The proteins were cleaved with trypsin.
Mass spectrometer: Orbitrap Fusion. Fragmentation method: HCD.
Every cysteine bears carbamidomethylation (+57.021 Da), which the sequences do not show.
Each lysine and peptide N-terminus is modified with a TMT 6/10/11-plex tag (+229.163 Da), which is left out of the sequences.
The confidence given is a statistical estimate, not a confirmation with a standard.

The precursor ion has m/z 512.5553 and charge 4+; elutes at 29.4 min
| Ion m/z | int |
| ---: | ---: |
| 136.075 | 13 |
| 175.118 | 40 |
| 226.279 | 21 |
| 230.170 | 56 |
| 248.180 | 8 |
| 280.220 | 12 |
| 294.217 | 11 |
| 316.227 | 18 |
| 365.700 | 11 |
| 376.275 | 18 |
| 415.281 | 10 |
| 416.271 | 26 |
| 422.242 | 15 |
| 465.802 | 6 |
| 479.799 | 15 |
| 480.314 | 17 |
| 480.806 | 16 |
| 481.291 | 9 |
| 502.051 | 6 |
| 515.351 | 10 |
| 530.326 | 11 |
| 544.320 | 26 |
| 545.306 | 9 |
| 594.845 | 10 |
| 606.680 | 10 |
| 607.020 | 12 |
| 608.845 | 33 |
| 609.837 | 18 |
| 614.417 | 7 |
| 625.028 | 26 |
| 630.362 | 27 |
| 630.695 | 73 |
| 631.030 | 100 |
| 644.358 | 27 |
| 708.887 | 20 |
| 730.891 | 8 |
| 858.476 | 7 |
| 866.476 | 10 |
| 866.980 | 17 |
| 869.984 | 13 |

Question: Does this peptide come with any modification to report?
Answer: No, nothing to report.

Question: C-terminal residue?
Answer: Arginine, R.

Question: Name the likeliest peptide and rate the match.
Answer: KLEEEEAEVKR (prob. 0.99)

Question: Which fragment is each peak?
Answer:
- y1, 175.12
- whole tag, 230.17
- b1^2, 294.22
- y3^2, 316.23
- b3^2, 415.28
- y5^2, 416.27
- b4^2, 479.80
- y2-NH3, 515.35
- b5^2, 544.32
- y7^2, 545.31
- b6^2, 608.85
- y8^2, 609.84
- y3-NH3, 614.42
- b10^3, 625.03
- b7^2, 644.36
- b8^2, 708.89
- y10^2, 730.89

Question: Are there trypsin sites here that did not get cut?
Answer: The missed-cleavage count is 2, with no cut after K1 and K10.

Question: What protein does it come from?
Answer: Bromodomain-containing protein 8 (BRD8, Q9H0E9), residues 150 to 160.

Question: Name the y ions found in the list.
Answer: y1, y3, y5, y7, y8 and y10.